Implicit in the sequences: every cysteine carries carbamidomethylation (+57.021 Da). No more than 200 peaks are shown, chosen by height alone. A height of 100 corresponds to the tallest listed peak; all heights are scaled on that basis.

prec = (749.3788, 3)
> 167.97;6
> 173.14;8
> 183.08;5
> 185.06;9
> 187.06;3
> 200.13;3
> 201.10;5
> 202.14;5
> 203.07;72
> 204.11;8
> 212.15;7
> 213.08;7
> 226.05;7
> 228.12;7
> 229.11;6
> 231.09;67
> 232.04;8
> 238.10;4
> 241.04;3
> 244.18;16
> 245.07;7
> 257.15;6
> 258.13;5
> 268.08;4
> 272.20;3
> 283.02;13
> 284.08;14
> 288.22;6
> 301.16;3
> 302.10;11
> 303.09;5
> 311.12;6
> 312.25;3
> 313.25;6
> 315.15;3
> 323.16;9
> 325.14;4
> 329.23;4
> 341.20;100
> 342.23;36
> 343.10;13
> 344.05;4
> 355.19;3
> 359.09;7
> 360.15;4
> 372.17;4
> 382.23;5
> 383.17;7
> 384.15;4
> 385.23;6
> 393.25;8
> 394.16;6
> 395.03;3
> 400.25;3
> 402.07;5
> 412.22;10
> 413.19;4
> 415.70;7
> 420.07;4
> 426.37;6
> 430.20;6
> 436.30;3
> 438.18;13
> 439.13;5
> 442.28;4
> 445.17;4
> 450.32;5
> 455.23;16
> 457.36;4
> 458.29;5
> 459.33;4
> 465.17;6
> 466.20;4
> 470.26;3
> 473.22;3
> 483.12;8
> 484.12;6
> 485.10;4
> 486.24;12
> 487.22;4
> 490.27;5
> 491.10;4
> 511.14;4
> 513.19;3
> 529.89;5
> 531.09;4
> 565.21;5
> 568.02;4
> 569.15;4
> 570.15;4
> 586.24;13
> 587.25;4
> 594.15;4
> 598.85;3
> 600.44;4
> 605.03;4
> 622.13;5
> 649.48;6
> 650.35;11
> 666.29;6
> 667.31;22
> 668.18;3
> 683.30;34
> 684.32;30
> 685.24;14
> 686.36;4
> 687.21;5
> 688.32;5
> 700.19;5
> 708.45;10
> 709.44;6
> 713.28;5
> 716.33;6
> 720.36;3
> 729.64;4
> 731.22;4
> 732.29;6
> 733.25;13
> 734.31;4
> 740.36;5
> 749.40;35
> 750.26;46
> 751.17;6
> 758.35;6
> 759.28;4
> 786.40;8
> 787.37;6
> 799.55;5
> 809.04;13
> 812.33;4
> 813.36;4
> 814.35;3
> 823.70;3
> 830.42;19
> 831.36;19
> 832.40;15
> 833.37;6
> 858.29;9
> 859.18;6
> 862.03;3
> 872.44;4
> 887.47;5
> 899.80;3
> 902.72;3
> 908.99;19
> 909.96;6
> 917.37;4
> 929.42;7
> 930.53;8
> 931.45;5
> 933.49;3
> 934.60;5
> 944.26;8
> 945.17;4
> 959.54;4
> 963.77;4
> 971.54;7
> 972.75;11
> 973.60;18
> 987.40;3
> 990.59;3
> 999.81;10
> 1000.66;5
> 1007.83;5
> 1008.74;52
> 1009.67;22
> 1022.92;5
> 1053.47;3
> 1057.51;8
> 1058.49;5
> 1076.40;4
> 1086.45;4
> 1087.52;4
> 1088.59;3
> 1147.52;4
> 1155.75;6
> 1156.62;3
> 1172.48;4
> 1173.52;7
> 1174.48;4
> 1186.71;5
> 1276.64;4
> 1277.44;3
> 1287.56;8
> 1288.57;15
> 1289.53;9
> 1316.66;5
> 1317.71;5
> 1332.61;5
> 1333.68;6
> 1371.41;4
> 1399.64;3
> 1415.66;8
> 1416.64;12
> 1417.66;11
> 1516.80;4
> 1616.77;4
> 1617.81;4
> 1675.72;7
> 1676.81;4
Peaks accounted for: y2+ +PK at 244.18, y3+ +P at 341.20, y4+ +N at 455.23, y5+ +M at 586.24, y6+ +P at 683.30, y8+ +VF at 929.42, y10+ +DQ[Deamidated] at 1173.52, y11+ +D at 1288.57, y14+ +TVK at 1616.77, y14++ at 809.04, y15++ +V at 858.29, y16++ +T at 908.99, y18++ +GA at 972.75, y19++ +A at 1008.74, b2+ +TE at 231.09, b3+ +A at 302.10, b4+ +G at 359.09, b5+ +A at 430.20, y3-H2O+ at 323.16, y4-NH3+ at 438.18, b2-H2O+ at 213.08, b3-H2O+ at 284.08, b5-H2O+ at 412.22, b13-H2O++ at 650.35, a2+ at 203.07, y7+ or b9+ at 830.42, y12+ or b14+ at 1416.64, y4-NH3+ iso1 at 439.13, y10+ iso1 at 1174.48, y11+ iso1 at 1289.53, y14+ iso1 at 1617.81
Top candidate: TEAGATVTVKDDQ[Deamidated]VFPMNPPK (medium)
Measured neutral mass: 2245.115 Da

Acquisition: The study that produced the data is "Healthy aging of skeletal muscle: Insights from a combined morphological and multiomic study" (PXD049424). The sample was obtained from Homo sapiens. Proteins were cut into peptides with trypsin. Mass spectrometer: Orbitrap Fusion Lumos. Fragmentation method: HCD. The fragment scans are low resolution (about ±0.5 m/z).